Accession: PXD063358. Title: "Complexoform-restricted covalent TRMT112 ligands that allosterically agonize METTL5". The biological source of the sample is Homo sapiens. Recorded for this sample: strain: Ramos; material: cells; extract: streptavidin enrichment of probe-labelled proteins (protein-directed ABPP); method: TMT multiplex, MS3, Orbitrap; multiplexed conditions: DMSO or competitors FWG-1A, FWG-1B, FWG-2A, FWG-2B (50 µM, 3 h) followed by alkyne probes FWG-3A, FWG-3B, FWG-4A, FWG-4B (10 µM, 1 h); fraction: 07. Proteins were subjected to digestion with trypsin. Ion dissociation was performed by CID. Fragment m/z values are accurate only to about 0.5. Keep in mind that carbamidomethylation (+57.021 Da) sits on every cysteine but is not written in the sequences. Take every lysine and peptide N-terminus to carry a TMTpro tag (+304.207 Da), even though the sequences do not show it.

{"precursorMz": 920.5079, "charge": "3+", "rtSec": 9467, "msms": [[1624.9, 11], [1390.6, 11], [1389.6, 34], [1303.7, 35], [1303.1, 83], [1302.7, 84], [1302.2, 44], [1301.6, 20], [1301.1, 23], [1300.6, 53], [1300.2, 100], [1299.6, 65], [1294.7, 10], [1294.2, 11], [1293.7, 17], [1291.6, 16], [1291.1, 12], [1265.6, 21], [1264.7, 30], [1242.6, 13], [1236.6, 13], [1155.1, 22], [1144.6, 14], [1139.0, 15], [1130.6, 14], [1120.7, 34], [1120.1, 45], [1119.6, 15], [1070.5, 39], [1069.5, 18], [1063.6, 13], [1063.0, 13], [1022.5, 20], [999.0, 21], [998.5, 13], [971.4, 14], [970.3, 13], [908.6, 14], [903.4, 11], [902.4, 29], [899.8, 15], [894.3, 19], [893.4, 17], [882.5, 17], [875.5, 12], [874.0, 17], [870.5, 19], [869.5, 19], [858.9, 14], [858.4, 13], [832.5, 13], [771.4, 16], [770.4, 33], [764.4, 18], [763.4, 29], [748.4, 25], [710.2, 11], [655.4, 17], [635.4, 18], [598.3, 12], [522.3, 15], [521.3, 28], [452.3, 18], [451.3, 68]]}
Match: TDLEMQIEGLKEELAYLR (99%)
PTMs: only the fixed ones; Elemental formula: C110[13C]14H205N25[15N]4O38S; Calculated mass: 2758.5072 Da; Mass error: -1.9 ppm; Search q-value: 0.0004; Source protein: Keratin, type I cytoskeletal 16 (KRT16, P08779); Residues: 235-252; Organism: Homo sapiens; Observed mass: 2758.502 Da; Order taken from the database: T1-D2, L3-E4, M5-Q6, G9-K11, Y16-R18
Matched peaks:
| m/z | ion |
|---|---|
| 451.3 | y(3) |
| 522.3 | y(4) |
| 635.4 | y(5) |
| 893.4 | y(7) |
| 748.4 | y(10)^2 |
| 1624.9 | y(11) |
| 869.5 | y(12)^2 |
| 521.3 | b(2) |
| 763.4 | b(4) |
| 1022.5 | b(6) |
| 1264.7 | b(8) |
| 998.5 | b(12)^2 |
| 1063.0 | b(13)^2 |
| 1119.6 | b(14)^2 |
| 1155.1 | b(15)^2 |
| 875.5 | y(7)-H2O |
| 1236.6 | b(16)^2 or a(8) |
| 1293.7 | b(17)^2 or a(9) |
| 452.3 | y(3) M+1 |
| 1265.6 | b(8) M+1 |